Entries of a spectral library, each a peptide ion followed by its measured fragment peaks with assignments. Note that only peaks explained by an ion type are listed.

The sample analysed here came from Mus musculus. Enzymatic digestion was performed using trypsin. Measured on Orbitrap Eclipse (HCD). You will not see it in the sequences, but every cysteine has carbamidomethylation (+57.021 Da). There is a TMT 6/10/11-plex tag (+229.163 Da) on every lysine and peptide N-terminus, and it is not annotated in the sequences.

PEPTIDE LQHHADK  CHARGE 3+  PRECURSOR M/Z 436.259
110.071 100 immonium H
181.108 6 HA-CO internal
209.103 8 HA internal
230.170 44 intact tag
247.130 1 HH-CO internal
275.125 2 HH internal
315.259 16 a1
324.130 2 HAD internal
343.254 39 b1
350.203 5 y4++
373.219 1 b4++
376.276 30 y1
443.318 13 a2
471.312 61 b2
491.302 18 y2
562.339 33 y3
580.376 23 a3
608.371 21 b3
699.398 5 y4
How sure: very strong

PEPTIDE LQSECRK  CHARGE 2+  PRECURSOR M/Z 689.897
230.170 100 intact tag
315.259 13 a1
343.254 16 b1
376.275 28 y1
471.312 12 b2
558.344 4 b3
659.391 5 a4
675.380 7 y3-NH3
681.383 12 prec-NH3++
687.387 8 b4
692.407 8 y3
891.453 4 y5-NH3
1019.511 5 y6-NH3
1036.539 4 y6
How sure: very strong